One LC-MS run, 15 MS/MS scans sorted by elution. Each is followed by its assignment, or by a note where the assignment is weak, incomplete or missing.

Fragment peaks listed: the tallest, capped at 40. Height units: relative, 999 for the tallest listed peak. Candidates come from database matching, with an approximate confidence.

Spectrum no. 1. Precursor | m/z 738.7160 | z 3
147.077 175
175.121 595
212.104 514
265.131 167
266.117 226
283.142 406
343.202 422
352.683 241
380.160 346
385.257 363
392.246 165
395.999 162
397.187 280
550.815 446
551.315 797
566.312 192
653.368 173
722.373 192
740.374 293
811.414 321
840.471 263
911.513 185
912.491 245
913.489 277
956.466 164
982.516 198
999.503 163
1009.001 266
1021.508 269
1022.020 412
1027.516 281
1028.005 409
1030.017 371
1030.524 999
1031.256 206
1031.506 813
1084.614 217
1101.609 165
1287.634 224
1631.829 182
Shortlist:
1. (tmtpro)-SSSSSATSDTAASTQRPLR (90%)
Fragment annotation: 175.121 y1, 550.815 y10^2, 385.257 y3, 811.414 b6, 740.374 b5, 840.471 y7-NH3, 566.312 b3, 722.373 b5-H2O, 911.513 y8-NH3, 1631.829 y16-NH3, 392.246 b1, 999.503 b8

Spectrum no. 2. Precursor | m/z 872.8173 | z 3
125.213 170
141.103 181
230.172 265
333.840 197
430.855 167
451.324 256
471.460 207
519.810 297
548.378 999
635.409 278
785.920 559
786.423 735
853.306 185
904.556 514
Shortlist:
1. (tmtpro)-K(tmtpro)EGDGSATTDAAPATSPK(tmtpro) (90%)
Fragment annotation: 548.378 y2, 786.423 b10^2 13C, 785.920 b10^2, 904.556 y6, 519.810 b4^2, 635.409 y3, 451.324 y1

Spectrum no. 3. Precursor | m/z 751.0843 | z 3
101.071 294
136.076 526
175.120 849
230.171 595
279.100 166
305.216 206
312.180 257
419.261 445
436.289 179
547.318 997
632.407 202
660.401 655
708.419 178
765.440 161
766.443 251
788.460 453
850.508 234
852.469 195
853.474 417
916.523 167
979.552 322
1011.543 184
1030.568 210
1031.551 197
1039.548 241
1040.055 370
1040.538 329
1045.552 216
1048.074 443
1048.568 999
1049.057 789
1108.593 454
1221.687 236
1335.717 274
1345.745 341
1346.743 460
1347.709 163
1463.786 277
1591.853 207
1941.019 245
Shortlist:
1. (tmtpro)-NQLQQNIEENK(tmtpro)ER (99%)
Fragment annotation: 547.318 b2, 175.120 y1, 660.401 b3, 1108.593 y6, 788.460 b4, 419.261 b1, 979.552 y5, 101.071 immonium Q, 1463.786 y9, 1335.717 y8, 1221.687 y7, 850.508 y4, 1030.568 b6, 1591.853 y10, 305.216 tag ion, 632.407 a3, 916.523 b5

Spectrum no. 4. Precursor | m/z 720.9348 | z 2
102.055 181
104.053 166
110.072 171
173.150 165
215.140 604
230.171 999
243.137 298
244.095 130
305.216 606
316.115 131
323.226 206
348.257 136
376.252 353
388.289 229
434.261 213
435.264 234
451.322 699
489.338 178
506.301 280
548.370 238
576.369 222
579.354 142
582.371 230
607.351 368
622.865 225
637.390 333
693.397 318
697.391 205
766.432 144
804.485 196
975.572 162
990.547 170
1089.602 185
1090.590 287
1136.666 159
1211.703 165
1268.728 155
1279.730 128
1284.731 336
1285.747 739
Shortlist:
1. (tmtpro)-ALSVEGEK(tmtpro) (99%)
Fragment annotation: 451.322 y1, 305.216 tag ion, 376.252 b1, 637.390 y3, 548.370 a3, 576.369 b3, 804.485 b5, 102.055 immonium E, 489.338 b2, 990.547 b7, 766.432 y4, 348.257 a1, 316.115 EGE internal

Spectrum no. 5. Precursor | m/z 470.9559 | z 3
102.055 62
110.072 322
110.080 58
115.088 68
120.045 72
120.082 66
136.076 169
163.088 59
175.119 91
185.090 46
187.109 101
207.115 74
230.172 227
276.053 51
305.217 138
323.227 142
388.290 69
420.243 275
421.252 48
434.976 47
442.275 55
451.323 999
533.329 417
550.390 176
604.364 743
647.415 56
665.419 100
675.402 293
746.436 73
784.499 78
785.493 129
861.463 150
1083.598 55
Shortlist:
1. (tmtpro)-DLAAADVK(tmtpro) (99%)
Fragment annotation: 451.323 y1, 604.364 b3, 533.329 b2, 675.402 b4, 420.243 b1, 550.390 y2, 861.463 b6, 305.217 tag ion, 665.419 y3, 746.436 b5

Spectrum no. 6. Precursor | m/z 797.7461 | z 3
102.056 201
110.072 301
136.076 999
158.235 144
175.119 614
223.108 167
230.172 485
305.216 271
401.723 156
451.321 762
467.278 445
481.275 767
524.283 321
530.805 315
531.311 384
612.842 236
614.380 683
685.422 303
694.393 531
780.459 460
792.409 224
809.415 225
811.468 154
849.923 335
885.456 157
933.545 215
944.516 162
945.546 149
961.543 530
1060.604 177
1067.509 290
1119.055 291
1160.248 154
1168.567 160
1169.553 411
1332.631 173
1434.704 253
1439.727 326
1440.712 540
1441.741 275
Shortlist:
1. (tmtpro)-RGGVSAEVYTEEDAVSYVR (90%)
Fragment annotation: 136.076 immonium Y, 481.275 b7^2, 175.119 y1, 694.393 y6, 961.543 b7, 531.311 b8^2 13C, 524.283 y4, 530.805 b8^2, 1067.509 y9, 305.216 tag ion, 809.415 y7, 933.545 a7, 102.056 immonium E, 1060.604 b8, 944.516 b7-NH3, 1168.567 y10

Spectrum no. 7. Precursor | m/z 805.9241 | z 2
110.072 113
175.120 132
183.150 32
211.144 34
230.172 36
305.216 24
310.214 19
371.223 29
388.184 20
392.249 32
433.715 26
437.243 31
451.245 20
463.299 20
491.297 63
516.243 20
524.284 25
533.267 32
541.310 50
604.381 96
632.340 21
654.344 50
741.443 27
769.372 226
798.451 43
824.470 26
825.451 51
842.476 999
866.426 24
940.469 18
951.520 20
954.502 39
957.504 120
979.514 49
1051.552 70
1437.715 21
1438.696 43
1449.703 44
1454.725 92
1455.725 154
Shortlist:
1. (tmtpro)-SFDDPIVQTER (99%)
Fragment annotation: 842.476 y7, 769.372 b4, 175.120 y1, 957.504 y8, 825.451 y7-NH3, 654.344 b3, 979.514 b6, 211.144 PI internal, 392.249 b1, 183.150 PI-CO internal, 533.267 y4, 824.470 y7-H2O, 866.426 b5, 305.216 tag ion, 632.340 y5, 388.184 y3-NH3, 951.520 a6, 516.243 y4-NH3, 310.214 PIV internal, 940.469 y8-NH3
Probably mixed in: (tmtpro)-WLHC(cam)MTDDPPTTNPPTAR (3+, m/z 805.39): 541.310 y5, 604.381 b2, 741.443 b3, 954.502 y9, 1051.552 y10

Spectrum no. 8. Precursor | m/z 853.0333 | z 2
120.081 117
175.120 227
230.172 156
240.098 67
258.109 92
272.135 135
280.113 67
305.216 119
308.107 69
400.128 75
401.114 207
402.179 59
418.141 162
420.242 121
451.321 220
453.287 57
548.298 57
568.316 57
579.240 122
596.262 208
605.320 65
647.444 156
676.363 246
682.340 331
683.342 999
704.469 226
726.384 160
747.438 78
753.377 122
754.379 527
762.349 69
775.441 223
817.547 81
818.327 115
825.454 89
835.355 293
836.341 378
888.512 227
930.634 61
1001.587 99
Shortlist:
1. (tmtpro)-DQGAVLLGPVK(tmtpro) (99%)
Fragment annotation: 676.363 b4, 888.512 b6, 704.469 y4, 775.441 b5, 451.321 y1, 647.444 y3, 420.242 b1, 305.216 tag ion, 1001.587 b7, 817.547 y5, 747.438 a5, 605.320 b3, 930.634 y6, 548.298 b2

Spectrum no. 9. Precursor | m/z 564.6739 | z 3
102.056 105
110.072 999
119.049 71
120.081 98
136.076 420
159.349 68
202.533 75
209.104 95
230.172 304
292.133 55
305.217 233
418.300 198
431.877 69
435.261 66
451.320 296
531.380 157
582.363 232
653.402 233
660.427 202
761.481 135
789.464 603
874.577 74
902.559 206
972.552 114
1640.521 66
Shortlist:
1. (tmtpro)-LLEEIHAMK(tmtpro) (99%)
Fragment annotation: 110.072 immonium H, 789.464 b4, 451.320 y1, 653.402 y3, 305.217 tag ion, 582.363 y2, 902.559 b5, 660.427 b3, 418.300 b1, 531.380 b2, 761.481 a4, 102.056 immonium E, 209.104 HA internal

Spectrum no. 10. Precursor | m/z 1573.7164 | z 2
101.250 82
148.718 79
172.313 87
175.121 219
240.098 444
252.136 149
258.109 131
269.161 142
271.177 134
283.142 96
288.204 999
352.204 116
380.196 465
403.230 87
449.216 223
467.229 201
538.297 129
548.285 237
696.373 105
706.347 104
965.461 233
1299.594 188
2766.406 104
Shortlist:
1. (ac)-TNPPGQSVSANTVAESHEGEFGC(cam)TLMDLR (60%)
2. something else (40%)
Fragment annotation: 288.204 y2, 380.196 PPGQ internal, 240.098 b2-H2O, 965.461 y8, 175.121 y1, 467.229 PPGQS internal, 252.136 PPG internal, 271.177 y2-NH3, 258.109 b2, 283.142 PGQ internal, 403.230 y3

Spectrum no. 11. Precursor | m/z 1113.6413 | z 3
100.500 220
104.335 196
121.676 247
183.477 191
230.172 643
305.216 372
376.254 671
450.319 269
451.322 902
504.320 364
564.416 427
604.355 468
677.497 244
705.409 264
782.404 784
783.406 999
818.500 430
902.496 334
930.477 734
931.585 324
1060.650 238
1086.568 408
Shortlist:
1. (tmtpro)-ALDTLLEQTPK(tmtpro)EDDEQQVIIK(tmtpro) (90%)
Fragment annotation: 451.322 y1, 376.254 b1, 604.355 b3, 818.500 b5, 564.416 y2, 305.216 tag ion, 931.585 b6, 705.409 b4, 677.497 y3

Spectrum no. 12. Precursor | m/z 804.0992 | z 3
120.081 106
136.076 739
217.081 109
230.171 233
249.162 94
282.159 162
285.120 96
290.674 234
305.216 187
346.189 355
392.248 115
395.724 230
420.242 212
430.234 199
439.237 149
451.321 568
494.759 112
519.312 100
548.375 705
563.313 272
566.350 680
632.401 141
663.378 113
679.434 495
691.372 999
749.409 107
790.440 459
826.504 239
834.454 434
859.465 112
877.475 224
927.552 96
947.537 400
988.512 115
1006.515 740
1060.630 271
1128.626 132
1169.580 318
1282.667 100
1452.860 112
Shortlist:
1. (tmtpro)-SGNQVSEYISNTFLDK(tmtpro) (99%)
Fragment annotation: 691.372 b4, 1006.515 b7, 136.076 immonium Y, 566.350 y2, 451.321 y1, 679.434 y3, 790.440 b5, 1169.580 b8, 563.313 b3, 826.504 y4, 877.475 b6, 305.216 tag ion, 1128.626 y7, 988.512 b7-H2O, 392.248 b1, 663.378 a4, 859.465 b6-H2O, 217.081 SE internal, 120.081 immonium F, 1282.667 b9, 927.552 y5

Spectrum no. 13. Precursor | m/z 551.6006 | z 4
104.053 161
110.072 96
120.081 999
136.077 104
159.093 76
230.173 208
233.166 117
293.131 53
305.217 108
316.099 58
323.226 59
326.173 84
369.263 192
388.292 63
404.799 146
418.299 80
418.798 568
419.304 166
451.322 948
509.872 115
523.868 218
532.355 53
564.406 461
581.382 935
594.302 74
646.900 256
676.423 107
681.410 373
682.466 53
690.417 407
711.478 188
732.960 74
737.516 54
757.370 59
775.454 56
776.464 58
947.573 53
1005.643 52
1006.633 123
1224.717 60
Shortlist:
1. (tmtpro)-K(tmtpro)VPLDMSLFLK(tmtpro) (99%)
Fragment annotation: 120.081 immonium F, 451.322 y1, 581.382 b5^2, 418.798 b2^2, 564.406 y2, 690.417 b7^2, 681.410 b7-H2O^2, 646.900 b6^2, 523.868 b4^2, 369.263 b1^2, 711.478 y3, 104.053 immonium M, 305.217 tag ion, 326.173 PLD internal, 737.516 b1

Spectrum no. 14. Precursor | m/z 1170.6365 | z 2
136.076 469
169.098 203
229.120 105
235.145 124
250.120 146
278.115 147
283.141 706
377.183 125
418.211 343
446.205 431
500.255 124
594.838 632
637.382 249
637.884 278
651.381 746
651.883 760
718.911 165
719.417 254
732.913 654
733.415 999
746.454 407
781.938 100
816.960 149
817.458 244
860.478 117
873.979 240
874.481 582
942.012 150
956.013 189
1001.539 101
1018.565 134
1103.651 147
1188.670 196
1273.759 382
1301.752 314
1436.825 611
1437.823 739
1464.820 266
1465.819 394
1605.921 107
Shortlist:
1. (tmtpro)-GRLDSGQLGLYPANYVEAI (90%)
Fragment annotation: 733.415 b11^2 13C, 651.883 b10^2 13C, 651.381 b10^2, 1437.823 a11 13C, 283.141 PAN internal, 732.913 b11^2, 594.838 b9^2, 1436.825 a11, 136.076 immonium Y, 446.205 YPAN internal, 746.454 b4, 1465.819 b11 13C, 1273.759 a10, 1301.752 b10, 1464.820 b11, 817.458 b13^2 13C, 873.979 b14^2, 1188.670 b9, 816.960 b13^2, 1018.565 b7, 377.183 NYV internal, 1001.539 b7-NH3

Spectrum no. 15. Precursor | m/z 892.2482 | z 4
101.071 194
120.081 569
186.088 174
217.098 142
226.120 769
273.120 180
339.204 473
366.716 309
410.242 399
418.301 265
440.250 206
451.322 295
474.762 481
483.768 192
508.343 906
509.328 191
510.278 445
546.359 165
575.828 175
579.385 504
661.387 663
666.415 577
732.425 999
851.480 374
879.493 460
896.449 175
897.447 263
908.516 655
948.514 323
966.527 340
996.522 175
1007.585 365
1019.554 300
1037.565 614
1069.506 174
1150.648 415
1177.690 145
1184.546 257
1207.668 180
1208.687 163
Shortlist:
1. (tmtpro)-LQDAFSALGQSC(cam)LLELPQIAVVGGQSAGK(tmtpro) (99%)
Fragment annotation: 732.425 b4, 508.343 y2, 226.120 PQ internal, 661.387 b3, 908.516 y7, 1037.565 b7, 666.415 y4, 120.081 immonium F, 579.385 y3, 339.204 LPQ internal, 879.493 b5, 1150.648 b8, 410.242 PQIA internal, 1007.585 y8, 966.527 b6, 948.514 b6-H2O, 1019.554 b7-H2O, 451.322 y1, 418.301 b1, 101.071 immonium Q, 273.120 GQS internal, 1207.668 b9, 186.088 GQ internal, 546.359 b2, 1177.690 y10

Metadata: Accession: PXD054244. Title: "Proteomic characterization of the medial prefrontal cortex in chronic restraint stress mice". Organism of origin: Mus musculus. Chronic restraint stress was used to model depression in mice, and proteins of the medial prefrontal cortex were compared between stressed and control mice by TMT-labelled quantitative proteomics. Differential proteins were analysed for functional enrichment, pointing to synaptic function, autophagy and Wnt2b/beta-catenin signalling. Sample details: material: medial prefrontal cortex. Digestion: trypsin. For these measurements the instrument was Orbitrap Fusion Lumos.